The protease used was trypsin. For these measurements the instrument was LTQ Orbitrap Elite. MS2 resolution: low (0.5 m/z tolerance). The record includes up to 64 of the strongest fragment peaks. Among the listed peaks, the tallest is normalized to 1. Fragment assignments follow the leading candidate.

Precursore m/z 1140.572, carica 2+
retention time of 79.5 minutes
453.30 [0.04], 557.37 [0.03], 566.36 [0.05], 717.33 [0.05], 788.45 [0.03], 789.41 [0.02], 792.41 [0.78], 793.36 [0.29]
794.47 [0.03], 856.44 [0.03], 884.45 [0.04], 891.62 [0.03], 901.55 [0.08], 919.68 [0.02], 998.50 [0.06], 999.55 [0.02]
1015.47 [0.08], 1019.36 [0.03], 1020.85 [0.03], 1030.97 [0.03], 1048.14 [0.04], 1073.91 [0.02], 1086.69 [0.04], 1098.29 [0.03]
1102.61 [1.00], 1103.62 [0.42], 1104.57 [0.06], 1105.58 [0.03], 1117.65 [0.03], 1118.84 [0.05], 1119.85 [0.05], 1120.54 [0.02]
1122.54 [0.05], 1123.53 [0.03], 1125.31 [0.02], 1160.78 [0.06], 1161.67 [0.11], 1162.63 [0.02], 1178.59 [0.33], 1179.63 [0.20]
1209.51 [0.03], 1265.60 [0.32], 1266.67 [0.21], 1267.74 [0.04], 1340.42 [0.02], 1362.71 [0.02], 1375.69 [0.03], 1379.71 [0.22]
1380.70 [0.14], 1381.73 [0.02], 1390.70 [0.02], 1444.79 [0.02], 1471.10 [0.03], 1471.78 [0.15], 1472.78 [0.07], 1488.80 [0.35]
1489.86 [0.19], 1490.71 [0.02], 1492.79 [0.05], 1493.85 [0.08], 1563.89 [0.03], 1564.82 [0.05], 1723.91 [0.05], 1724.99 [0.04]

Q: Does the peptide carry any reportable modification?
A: Yes. Modification(s): carbamidomethylation on C6.

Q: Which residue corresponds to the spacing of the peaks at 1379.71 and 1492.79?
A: The difference is 113.08, which corresponds to leucine or isoleucine (L/I), residue mass 113.08.

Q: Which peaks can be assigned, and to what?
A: 453.30 -> y3, 566.36 -> y4, 792.41 -> y6, 891.62 -> y7, 1102.61 -> y9, 1265.60 -> y10, 1379.71 -> y11, 1492.79 -> y12, 1563.89 -> y13, 1723.91 -> y14, 557.37 -> b5, 717.33 -> b6, 788.45 -> b7, 901.55 -> b8, 1015.47 -> b9, 1178.59 -> b10, 1488.80 -> b13, 1362.71 -> y11-17, 884.45 -> b8-17, 998.50 -> b9-17, 1161.67 -> b10-17, 1471.78 -> b13-17, 793.36 -> y6 M+1, 999.55 -> b9-17 M+1, 1103.62 -> y9 M+1, 1162.63 -> b10-17 M+1, 1179.63 -> b10 M+1, 1266.67 -> y10 M+1, 1380.70 -> y11 M+1, 1472.78 -> b13-17 M+1, 1489.86 -> b13 M+1, 1724.99 -> y14 M+1

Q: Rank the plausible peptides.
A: LMQLAC[Carbamidomethyl]ALNYPNVPELFMR (99%)